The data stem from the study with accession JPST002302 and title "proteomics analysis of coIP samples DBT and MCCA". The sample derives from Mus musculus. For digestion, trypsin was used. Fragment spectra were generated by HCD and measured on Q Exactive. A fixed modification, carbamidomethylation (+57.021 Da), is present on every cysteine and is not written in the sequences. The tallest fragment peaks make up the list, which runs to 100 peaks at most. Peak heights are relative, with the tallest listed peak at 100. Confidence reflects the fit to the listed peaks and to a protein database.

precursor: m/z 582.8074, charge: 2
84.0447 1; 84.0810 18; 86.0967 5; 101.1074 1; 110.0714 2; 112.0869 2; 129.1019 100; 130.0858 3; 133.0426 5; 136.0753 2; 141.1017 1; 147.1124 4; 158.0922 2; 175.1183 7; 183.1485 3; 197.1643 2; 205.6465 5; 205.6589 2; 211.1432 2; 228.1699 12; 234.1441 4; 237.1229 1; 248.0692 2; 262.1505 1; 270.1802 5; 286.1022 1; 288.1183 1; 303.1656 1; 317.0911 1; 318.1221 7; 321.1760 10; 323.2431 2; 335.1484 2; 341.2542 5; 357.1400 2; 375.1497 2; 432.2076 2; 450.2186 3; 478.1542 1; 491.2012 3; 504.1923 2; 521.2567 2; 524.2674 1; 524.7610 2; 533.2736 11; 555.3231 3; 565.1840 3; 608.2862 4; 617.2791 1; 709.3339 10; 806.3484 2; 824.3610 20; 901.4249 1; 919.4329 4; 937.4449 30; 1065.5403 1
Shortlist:
- VKIDTSAESSK: 0.99
Modified residues: none; Molecular formula: C48H85N13O20; Calculated mass: 1163.6034 Da; Intensity explained: 79%; Backbone bonds with an ion: 10 of 10; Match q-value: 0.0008; Observed mass: 1163.600 Da; Order taken from the database: none
Explained peaks: y_1+ +K = 147.1124, y_2+ +S = 234.1441, y_3+ +S = 321.1760, y_4+ +E = 450.2186, y_5+ +A = 521.2567, y_6+ +S = 608.2862, y_7+ +T = 709.3339, y_8+ +D = 824.3610, y_9+ +I = 937.4449, y_10+ +K = 1065.5403, y_10++ = 533.2736, b_2+ +VK = 228.1699, b_3+ +I = 341.2542, y_1-H2O+ = 129.1019, y_1-NH3+ = 130.0858, y_3-H2O+ = 303.1656, y_4-H2O+ = 432.2076, y_8-H2O+ = 806.3484, y_9-H2O+ = 919.4329, y_10-H2O++ = 524.2674, y_10-NH3++ = 524.7610, b_2-NH3+ = 211.1432, b_3-H2O+ = 323.2431, internal SAE = 288.1183, internal DTSA = 375.1497, imm. E-H2O = 84.0447, imm. K-NH3 = 84.0810, imm. L/I = 86.0967, imm. K = 101.1074